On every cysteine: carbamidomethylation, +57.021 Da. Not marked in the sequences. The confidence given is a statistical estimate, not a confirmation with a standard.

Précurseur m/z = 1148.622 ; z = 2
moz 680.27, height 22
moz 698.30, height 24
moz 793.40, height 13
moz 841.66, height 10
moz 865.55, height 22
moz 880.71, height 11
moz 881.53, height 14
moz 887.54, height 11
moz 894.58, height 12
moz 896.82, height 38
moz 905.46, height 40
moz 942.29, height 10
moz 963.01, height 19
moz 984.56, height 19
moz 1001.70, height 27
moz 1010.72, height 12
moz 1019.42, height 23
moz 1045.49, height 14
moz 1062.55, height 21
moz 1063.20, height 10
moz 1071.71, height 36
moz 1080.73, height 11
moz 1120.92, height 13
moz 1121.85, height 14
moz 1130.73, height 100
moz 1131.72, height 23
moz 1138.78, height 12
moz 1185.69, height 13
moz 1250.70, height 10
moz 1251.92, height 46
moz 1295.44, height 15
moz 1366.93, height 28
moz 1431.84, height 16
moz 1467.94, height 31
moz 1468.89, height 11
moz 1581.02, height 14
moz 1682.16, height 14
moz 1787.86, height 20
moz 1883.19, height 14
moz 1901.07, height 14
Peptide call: EELDQTLTDLHK(+8)ENLLLQK(+8)
Conf.: 99%
Molecular formula: C87[13C]12H166N22[15N]4O35; Monoisotopic mass: 2295.2293 Da; Share of listed intensity explained: 53%; Bonds covered: 12 of 18; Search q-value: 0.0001; Protein: 5-methyltetrahydropteroyltriglutamate--homocysteine methyltransferase (metE, A6QE38); Location: 35-53; Organism: Staphylococcus aureus
Fragment assignments:
moz 680.27, height 22, ann ?
moz 698.30, height 24, ann b6-18
moz 793.40, height 13, ann ?
moz 841.66, height 10, ann y14^2
moz 865.55, height 22, ann y7
moz 880.71, height 11, ann ?
moz 881.53, height 14, ann ?
moz 887.54, height 11, ann ?
moz 894.58, height 12, ann b15^2
moz 896.82, height 38, ann y15-18^2
moz 905.46, height 40, ann y15^2
moz 942.29, height 10, ann ?
moz 963.01, height 19, ann ?
moz 984.56, height 19, ann ?
moz 1001.70, height 27, ann y8
moz 1010.72, height 12, ann y17-18^2
moz 1019.42, height 23, ann ?
moz 1045.49, height 14, ann b9
moz 1062.55, height 21, ann ?
moz 1063.20, height 10, ann ?
moz 1071.71, height 36, ann b18^2
moz 1080.73, height 11, ann ?
moz 1120.92, height 13, ann ?
moz 1121.85, height 14, ann ?
moz 1130.73, height 100, ann ?
moz 1131.72, height 23, ann ?
moz 1138.78, height 12, ann y9
moz 1185.69, height 13, ann ?
moz 1250.70, height 10, ann ?
moz 1251.92, height 46, ann y10
moz 1295.44, height 15, ann ?
moz 1366.93, height 28, ann y11
moz 1431.84, height 16, ann b12
moz 1467.94, height 31, ann y12
moz 1468.89, height 11, ann y12 13C
moz 1581.02, height 14, ann y13
moz 1682.16, height 14, ann y14
moz 1787.86, height 20, ann b15
moz 1883.19, height 14, ann ?
moz 1901.07, height 14, ann b16

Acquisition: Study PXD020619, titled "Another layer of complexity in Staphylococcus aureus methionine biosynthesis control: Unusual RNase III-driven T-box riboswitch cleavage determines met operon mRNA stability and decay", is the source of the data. Species sampled: Staphylococcus aureus subsp. aureus str. Newman. Conditions of this sample: strain: Newman; material: cells; medium: chemically defined medium without methionine; treatment: methionine addition after methionine deprivation; dose: 10 mM methionine. Proteins were proteolysed with trypsin. Low-resolution MS/MS; allow 0.5 m/z on fragment masses.